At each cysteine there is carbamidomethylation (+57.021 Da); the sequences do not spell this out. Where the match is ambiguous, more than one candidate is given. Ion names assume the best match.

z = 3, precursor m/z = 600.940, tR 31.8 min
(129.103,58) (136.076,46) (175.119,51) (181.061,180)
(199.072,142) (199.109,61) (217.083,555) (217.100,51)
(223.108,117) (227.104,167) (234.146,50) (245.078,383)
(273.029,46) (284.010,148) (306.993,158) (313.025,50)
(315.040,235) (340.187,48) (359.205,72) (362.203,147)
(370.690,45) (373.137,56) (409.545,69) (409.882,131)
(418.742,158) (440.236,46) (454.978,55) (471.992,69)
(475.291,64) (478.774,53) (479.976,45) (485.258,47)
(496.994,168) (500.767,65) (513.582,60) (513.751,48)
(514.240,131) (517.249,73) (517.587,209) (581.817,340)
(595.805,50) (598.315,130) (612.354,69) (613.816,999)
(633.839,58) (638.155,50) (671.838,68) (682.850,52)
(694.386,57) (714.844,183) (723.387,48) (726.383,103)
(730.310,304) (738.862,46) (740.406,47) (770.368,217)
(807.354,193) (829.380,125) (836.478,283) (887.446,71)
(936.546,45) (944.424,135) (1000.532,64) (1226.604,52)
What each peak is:
234.15: y(2) +SK
362.20: y(4) +GA
475.29: y(5) +L
612.35: y(6) +H
740.41: y(7) +Q
887.45: y(8) +M(ox)
1000.53: y(9) +L
500.77: y(9) 2+
613.82: y(11) 2+ +PE
714.84: y(13) 2+ +SD
245.08: b(2) +DE
373.14: b(3) +Q
129.10: y(1)-H2O
723.39: y(7)-NH3
581.82: y(11)-CH4SO 2+
682.85: y(13)-CH4SO 2+
770.37: y(14)-NH3 2+
217.08: a(2)
340.19: int(PEL)
Shortlist:
* DEQSDPELM(ox)QHLGASK	almost certain
PTMs: oxidation on M9 | Formula: C73H117N21O30S | Bonds covered: 10 of 15 | Protein: GTP cyclohydrolase 1 feedback regulatory protein (GCHFR, P30047) | Observed mass: 1799.798 Da

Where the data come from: The sample originates from Homo sapiens. The fragmentation method was HCD.